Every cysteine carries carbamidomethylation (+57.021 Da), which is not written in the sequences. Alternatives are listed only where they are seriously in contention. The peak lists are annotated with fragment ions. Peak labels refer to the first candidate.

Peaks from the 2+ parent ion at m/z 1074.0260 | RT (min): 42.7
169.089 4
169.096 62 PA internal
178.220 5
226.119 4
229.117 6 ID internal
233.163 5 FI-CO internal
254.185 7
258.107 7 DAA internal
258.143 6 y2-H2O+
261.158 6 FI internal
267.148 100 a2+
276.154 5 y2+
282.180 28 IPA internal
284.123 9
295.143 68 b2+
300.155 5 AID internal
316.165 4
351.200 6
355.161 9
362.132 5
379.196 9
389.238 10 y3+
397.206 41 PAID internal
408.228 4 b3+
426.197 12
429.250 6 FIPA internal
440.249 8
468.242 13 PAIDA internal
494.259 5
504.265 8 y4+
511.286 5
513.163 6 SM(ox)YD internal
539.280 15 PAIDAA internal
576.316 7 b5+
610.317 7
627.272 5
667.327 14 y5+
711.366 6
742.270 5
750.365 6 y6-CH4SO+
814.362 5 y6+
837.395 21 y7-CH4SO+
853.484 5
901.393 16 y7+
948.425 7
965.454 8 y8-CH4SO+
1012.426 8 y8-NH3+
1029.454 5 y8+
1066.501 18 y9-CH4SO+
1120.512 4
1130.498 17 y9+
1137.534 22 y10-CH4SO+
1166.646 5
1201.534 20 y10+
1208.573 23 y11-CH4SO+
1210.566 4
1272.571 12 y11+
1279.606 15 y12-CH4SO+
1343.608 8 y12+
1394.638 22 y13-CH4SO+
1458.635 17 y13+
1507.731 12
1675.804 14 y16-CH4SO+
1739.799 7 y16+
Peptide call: FFIPAIDAAATQSM(ox)YDLEK (90%)
Modifications: oxidation on M14
Calculated monoisotopic mass: 2146.0293 Da
Error: +3.8 ppm
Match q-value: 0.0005
From protein: Hydrolase, TatD family (Fjoh_1278, A5FKF0)
Position in protein: 38-56
Species: Flavobacterium johnsoniae
Neutral mass: 2146.037 Da
Stretches of unproven order: P4-A5, E18-K19

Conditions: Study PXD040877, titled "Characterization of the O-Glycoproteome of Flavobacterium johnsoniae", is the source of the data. Species of origin: Flavobacterium johnsoniae UW101. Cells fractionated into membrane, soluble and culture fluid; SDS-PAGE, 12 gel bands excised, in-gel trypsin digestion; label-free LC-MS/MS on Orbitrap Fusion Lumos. Conditions of this sample: strain: UW101; material: soluble fraction; extract: SDS-PAGE gel bands, trypsin digest. The proteins underwent trypsin digestion. Instrument used: Orbitrap Fusion Lumos.